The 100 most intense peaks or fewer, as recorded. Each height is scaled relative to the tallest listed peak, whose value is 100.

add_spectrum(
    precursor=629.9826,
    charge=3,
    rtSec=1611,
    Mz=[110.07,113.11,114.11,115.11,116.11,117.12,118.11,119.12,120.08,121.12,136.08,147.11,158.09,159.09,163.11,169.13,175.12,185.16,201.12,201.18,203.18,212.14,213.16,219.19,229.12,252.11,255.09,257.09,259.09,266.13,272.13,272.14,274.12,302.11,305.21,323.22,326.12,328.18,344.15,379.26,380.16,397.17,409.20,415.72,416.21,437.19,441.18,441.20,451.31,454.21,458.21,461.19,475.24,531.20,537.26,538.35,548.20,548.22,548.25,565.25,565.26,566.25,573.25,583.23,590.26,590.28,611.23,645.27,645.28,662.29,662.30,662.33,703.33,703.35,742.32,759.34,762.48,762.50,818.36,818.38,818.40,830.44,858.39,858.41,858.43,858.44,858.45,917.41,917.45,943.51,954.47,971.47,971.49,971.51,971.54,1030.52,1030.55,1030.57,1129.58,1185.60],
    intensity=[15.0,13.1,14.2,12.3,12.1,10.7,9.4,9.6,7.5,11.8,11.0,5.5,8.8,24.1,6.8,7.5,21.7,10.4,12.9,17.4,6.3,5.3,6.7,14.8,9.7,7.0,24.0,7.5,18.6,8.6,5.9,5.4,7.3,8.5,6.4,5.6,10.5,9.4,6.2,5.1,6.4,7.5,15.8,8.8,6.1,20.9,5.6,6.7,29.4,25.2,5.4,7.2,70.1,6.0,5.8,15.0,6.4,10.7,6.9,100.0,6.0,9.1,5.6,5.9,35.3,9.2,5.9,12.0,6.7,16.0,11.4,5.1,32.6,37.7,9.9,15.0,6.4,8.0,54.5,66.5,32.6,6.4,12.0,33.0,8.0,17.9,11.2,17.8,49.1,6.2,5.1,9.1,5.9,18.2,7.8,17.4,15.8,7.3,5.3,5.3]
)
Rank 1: NANHQPPVLVDLDWNR, probability 0.99
Formula: C83H126N26O25
Share of listed intensity explained: 54%
Cleavages seen: 11 of 15
Observed mass: 1886.926 Da
Ions assigned: y1 +R 175.12; y3 +WN 475.24; y4 +D 590.26; y5 +L 703.35; y6 +D 818.38; y7 +V 917.45; y8 +L 1030.52; y9 +V 1129.58; b4 437.19; b5 +Q 565.25; b6 +P 662.30; b7 +P 759.34; b8 +V 858.43; b9 +L 971.51; b11 +VD 1185.60; y3-NH3 458.21; y4-NH3 573.25; b5-NH3 548.22; b5-H2O(2+) 274.12; b6-NH3 645.28; b7-NH3 742.32; b9-NH3 954.47; a2 158.09; a3 272.13; a4 409.20; a5 537.26; a9 943.51; internal-VL-CO 185.16; internal-DL-CO 201.12; internal-VL 213.16; internal-DL 229.12; internal-NH 252.11; internal-HQ 266.13; internal-DW 302.11; immonium H 110.07; immonium W 159.09; reporter ion 113.11; reporter ion 114.11; reporter ion 115.11; reporter ion 116.11; reporter ion 117.12; reporter ion 118.11; reporter ion 119.12; reporter ion 121.12; b5+i 566.25

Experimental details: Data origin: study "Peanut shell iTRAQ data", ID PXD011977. Species sampled: Arachis hypogaea. Recorded for this sample: run type: fraction series; material: shell; extract: high-pH reversed-phase peptide fraction; itraq channels: mixed treatment conditions. Proteins were digested with trypsin. Source instrument: TripleTOF 5600.